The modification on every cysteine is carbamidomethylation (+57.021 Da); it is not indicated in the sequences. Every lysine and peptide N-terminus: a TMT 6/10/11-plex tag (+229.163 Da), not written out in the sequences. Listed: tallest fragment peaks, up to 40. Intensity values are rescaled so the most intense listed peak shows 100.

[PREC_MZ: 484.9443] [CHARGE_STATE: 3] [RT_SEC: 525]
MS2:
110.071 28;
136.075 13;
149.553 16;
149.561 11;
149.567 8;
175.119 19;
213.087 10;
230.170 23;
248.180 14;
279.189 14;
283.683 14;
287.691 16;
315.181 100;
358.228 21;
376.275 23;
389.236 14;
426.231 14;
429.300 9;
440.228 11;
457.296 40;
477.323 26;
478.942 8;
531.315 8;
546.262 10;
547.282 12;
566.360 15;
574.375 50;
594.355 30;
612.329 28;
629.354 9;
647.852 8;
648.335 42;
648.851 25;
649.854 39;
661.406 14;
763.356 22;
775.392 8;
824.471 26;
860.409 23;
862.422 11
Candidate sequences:
- RQDYSPTK: almost certain, 99%
PTMs: only the fixed ones; Formula: C58[13C]8H107N15[15N]2O19; Monoisotopic mass: 1451.8138 Da; Precursor error: -1.9 ppm; Share of listed intensity explained: 44%; Order taken from the database: R1-D3
Peak labels: 136.075 imm. Y | 230.170 cleaved tag | 287.691 y3(2+) | 315.181 b3(2+) | 376.275 y1 | 440.228 b5(2+) | 477.323 y2 | 478.942 p-18(3+) | 574.375 y3 | 612.329 b3-17 | 629.354 b3 | 661.406 y4 | 775.392 b4-17 | 824.471 y5 | 862.422 b5-17

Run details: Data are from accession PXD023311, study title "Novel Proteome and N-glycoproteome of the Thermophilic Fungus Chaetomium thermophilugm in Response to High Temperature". The sample is from Thermochaetoides thermophila. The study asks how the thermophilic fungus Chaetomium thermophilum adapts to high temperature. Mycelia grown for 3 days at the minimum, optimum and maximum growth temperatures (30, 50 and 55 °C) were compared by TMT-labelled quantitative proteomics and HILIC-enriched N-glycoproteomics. Recorded for this sample: strain: CGMCC 3.17990; material: mycelium; medium: CCM medium; time: 3 days growth; temperature: 30, 50 and 55 °C mixed in one TMT set; fraction: 7. Protease used: trypsin. These are HCD spectra acquired on Q Exactive Plus.